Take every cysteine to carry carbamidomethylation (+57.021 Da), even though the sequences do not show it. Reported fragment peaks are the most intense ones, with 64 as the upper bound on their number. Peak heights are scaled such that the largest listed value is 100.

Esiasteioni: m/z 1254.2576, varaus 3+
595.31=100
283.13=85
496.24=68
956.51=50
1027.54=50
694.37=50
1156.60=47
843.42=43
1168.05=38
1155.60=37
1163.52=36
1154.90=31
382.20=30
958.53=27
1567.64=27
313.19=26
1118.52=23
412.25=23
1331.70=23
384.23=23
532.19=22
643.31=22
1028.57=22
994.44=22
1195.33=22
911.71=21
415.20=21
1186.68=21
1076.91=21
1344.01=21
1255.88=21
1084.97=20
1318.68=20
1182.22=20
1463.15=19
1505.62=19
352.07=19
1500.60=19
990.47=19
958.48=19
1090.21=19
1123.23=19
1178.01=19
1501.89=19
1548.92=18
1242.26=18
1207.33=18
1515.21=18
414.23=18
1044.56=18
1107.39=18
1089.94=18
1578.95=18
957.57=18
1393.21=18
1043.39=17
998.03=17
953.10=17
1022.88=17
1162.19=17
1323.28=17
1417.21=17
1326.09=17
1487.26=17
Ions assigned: y2 +TY 283.13; y3 +V 382.20; y4 +N 496.24; y5 +V 595.31; y6 +V 694.37; b3 +WEV 415.20; b5 +LD 643.31; b7 +SL 843.42; b8 +L 956.51; b9 +A 1027.54; b10 +Q 1155.60; b11 +Y 1318.68; int. AVVN 384.23; int. VNVT 414.23; b10 M+1 1156.60
Candidate sequences:
#1 WEVLDSLLAQYGTVENCEQVNTESETAVVNVTY: 0.90
Modified residues: only the fixed ones; Elemental formula: C163H250N40O60S; Calculated monoisotopic mass: 3759.7462 Da; Mass error: +1.3 ppm; Explained intensity: 40%; Cleavages seen: 12 of 32; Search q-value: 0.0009; Organism: Homo sapiens; Observed mass: 3759.751 Da; Order taken from the database: W1-V3, L4-D5, S6-L7, G12-A27, T32-Y33

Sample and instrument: The material is from Homo sapiens. FreeStyle 293-F lysates; anti-FLAG (or streptavidin) enrichment on AssayMap Bravo; reduction, alkylation, trypsin/Lys-C digest; nanoElute C18 80 min gradient on timsTOF Pro, DDA-PASEF and DIA-PASEF; Mascot search and Skyline quantification. Experimental condition: strain: FreeStyle 293-F; material: cells; treatment: biotinylated GCGR agonist; dose: 1 µM; time: 10 min. The sample was digested using trypsin.